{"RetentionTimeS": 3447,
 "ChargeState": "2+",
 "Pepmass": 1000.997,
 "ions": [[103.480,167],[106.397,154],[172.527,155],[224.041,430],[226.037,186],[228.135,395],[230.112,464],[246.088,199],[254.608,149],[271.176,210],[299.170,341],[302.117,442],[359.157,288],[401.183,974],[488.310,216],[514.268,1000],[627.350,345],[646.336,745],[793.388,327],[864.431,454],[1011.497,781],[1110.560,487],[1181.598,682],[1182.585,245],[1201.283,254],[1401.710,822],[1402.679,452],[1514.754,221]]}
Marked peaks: y6 = 646.34, y7 +F = 793.39, y8 +A = 864.43, y9 +F = 1011.50, y10 +V = 1110.56, y11 +A = 1181.60, y13 +GY = 1401.71, y14 +L = 1514.75, b2 +TQ = 230.11, b3 +E = 359.16, internal QLG = 299.17
Assignment: TQEQLGYAVFAFPMSVGR
Probability correct: 99%
Alternatives: none in contention
PTMs: none | Molecular formula: C91H137N23O26S | Share of listed intensity explained: 48% | Cleavages seen: 10 of 17 | Precursor neutral mass: 1999.979 Da | Order taken from the database: T1-Q2, G6-Y7, P13-R18

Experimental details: Proteolytic enzyme: trypsin. Acquired on Q Exactive HF.